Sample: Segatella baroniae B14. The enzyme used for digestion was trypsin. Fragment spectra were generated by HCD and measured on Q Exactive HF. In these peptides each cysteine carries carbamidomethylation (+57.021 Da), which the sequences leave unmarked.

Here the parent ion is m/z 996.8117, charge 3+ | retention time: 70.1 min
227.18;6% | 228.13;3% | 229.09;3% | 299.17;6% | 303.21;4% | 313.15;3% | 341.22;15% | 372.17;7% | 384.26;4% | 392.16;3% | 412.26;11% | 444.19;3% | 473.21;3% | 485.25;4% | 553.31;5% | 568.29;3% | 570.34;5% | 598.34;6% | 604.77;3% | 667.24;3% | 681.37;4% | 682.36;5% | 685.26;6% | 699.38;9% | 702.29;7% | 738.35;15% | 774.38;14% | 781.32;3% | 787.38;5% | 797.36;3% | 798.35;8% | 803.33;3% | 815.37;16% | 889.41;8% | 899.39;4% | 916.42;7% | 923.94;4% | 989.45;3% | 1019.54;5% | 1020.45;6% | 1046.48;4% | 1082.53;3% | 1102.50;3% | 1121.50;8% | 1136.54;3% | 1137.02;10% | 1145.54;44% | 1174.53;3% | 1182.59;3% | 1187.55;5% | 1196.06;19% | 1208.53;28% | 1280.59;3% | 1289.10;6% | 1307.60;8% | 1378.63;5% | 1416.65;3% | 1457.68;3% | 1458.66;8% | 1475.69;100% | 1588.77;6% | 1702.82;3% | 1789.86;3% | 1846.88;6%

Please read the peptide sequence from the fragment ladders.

The 3+ precursor at m/z 996.8117 corresponds to a neutral mass of 2987.413 Da.

y fragments, read from the C-terminus, starting with one water and one proton (19.018):
y2 303.21: +284.19 = a gap (could be K + R, in either order)
y(n) 774.38: +471.17 = an unread stretch
y(n) 889.41: +115.03 = D
y(n) 1020.45: +131.04 = M
y(n) 1121.50: +101.05 = T
y(n) 1208.53: +87.03 = S
y(n) 1307.60: +99.07 = V
y(n) 1378.63: +71.03 = A
y(n) 1475.69: +97.06 = P
y(n) 1588.77: +113.08 = L/I
y(n) 1702.82: +114.05 = N
y(n) 1789.86: +87.04 = S
y(n) 1846.88: +57.02 = G
Beyond the last y ion, up to the whole peptide (MH+): 1141.54 = an unread stretch

b ladder (N-terminus first), start = proton (1.007):
b2 227.18: +226.17 = tentatively L/I + L/I
b3 341.22: +114.04 = N
b4 412.26: +71.04 = A
b5 598.34: +186.08 = W
b6 699.38: +101.04 = T

From b 699.38, y 1846.88 and the neutral mass: 443.17 = an unread stretch

Partial sequence: <226.17>NAWT<443.17>GSNLPAVSTMD<471.17><284.19>. L = Leu or Ile.

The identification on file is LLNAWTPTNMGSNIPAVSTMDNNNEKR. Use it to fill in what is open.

226.17: LL, 226.168 by calculation
443.17: PTNM, 443.184 by calculation
471.17: NNNE, 471.171 by calculation
284.19: KR, 284.196 by calculation
The whole peptide comes to 2987.423 Da, against 2987.413 measured.

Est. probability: 0.99
Matched peaks:
- 227.18: b2
- 228.13: internal-LN
- 229.09: internal-NN
- 299.17: internal-LNA
- 303.21: y2
- 313.15: internal-PTN
- 341.22: b3
- 372.17: internal-NAW
- 384.26: a4
- 412.26: b4
- 444.19: internal-PTNM
- 473.21: internal-NAWT
- 485.25: internal-LNAW
- 570.34: a5
- 598.34: b5
- 604.77: y10^2
- 681.37: b6-18
- 682.36: b6-17
- 699.38: b6
- 738.35: y13^2
- 774.38: y6
- 889.41: y7
- 923.94: y17^2
- 989.45: y18^2
- 1020.45: y8
- 1046.48: y19^2
- 1121.50: y9
- 1137.02: y21-17^2
- 1145.54: y21^2
- 1187.55: y22-17^2
- 1196.06: y22^2
- 1208.53: y10
- 1280.59: y23-17^2
- 1289.10: y23^2
- 1307.60: y11
- 1378.63: y12
- 1457.68: y13-18
- 1458.66: y13-17
- 1475.69: y13
- 1588.77: y14
- 1702.82: y15
- 1789.86: y16
- 1846.88: y17